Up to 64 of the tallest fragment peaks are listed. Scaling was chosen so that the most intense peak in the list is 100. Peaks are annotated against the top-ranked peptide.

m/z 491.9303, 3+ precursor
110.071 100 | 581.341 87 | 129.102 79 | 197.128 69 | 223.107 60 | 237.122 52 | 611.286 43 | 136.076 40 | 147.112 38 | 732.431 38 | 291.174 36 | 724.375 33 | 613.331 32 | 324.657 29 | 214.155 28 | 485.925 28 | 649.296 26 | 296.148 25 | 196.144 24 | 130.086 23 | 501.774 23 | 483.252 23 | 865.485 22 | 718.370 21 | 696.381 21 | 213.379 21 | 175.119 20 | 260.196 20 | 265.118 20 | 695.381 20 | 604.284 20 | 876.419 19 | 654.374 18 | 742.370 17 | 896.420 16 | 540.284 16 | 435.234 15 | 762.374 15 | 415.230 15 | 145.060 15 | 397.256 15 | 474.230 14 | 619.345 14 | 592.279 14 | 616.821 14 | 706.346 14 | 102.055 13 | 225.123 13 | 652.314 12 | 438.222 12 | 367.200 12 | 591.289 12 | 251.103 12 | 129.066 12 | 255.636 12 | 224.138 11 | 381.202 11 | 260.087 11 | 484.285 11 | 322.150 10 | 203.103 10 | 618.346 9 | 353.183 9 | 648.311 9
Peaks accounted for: 102.055 (imm(E)), 110.071 (imm(H)), 129.102 (y1-H2O), 130.086 (y1-NH3), 147.112 (y1), 214.155 (a2), 224.138 (b2-H2O), 225.123 (b2-NH3), 260.196 (y2), 291.174 (y5²⁺), 296.148 (b5-H2O²⁺), 322.150 (internal PSH), 324.657 (b6-H2O²⁺), 381.202 (b7-H2O²⁺), 397.256 (y3), 435.234 (internal PSHL), 438.222 (b8-H2O²⁺), 484.285 (y4), 485.925 (precursor-H2O³⁺), 501.774 (y9²⁺), 581.341 (y5), 591.289 (b5-H2O), 616.821 (y11²⁺), 648.311 (b6-H2O), 649.296 (b6-NH3), 695.381 (y6), 762.374 (b7-NH3), 865.485 (y8), 876.419 (b8-NH3)
Best candidate: QLTEHGLNPSHLK
Certainty: 0.99
Close rivals: n/a
Calculated mass: 1472.7736 Da | Precursor error: -3.1 ppm | Matched intensity: 49% | Backbone bonds with an ion: 9 of 12 | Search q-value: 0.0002 | Stretches of unproven order: Q1-L2, T3-E4, G6-L7

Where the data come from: Source species: Maribacter sp. MAR_2009_72. Experimental condition: strain: MAR_2009_72 (DSM 29384); material: cells; medium: HaHa_100V with 0.3 g/L casamino acids; treatment: galactose; dose: 2 g/L; time: harvest at OD600 0.25. Digestion was done with trypsin. Instrument: Q Exactive HF, HCD.